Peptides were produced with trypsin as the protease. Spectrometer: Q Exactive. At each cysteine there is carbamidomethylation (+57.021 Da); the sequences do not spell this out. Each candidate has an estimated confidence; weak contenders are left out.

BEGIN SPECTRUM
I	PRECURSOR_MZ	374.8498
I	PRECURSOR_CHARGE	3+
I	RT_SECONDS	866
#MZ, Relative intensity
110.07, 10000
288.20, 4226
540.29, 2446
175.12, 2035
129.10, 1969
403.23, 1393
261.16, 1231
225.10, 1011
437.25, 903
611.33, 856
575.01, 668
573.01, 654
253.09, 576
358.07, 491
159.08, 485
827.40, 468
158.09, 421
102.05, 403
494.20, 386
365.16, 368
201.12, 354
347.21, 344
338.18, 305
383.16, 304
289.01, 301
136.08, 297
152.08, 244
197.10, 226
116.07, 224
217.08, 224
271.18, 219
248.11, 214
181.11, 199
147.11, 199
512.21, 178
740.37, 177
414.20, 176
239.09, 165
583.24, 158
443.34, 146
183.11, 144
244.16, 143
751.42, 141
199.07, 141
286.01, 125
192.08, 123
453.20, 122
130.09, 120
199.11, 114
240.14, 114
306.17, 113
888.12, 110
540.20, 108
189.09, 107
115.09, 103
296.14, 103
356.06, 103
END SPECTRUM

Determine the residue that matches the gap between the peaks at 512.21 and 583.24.
Spacing 71.03 -> alanine (A), residue mass 71.04.

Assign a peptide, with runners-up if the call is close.
HSASEAHDLR
How sure: 99%

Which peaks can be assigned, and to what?
Imm-H = 110.07 | y1-17 = 158.09 | int. SA = 159.08 | y1 = 175.12 | int. SE-28 = 189.09 | a2 = 197.10 | int. SE-18 = 199.07 | int. SE = 217.08 | b2 = 225.10 | int. HD = 253.09 | y2-17 = 271.18 | y2 = 288.20 | b3 = 296.14 | y5^2 = 306.17 | b4-18 = 365.16 | b4 = 383.16 | y3 = 403.23 | y7^2 = 414.20 | b5-18 = 494.20 | b5 = 512.21 | y4 = 540.29 | b6 = 583.24 | y5 = 611.33 | y6 = 740.37 | y7 = 827.40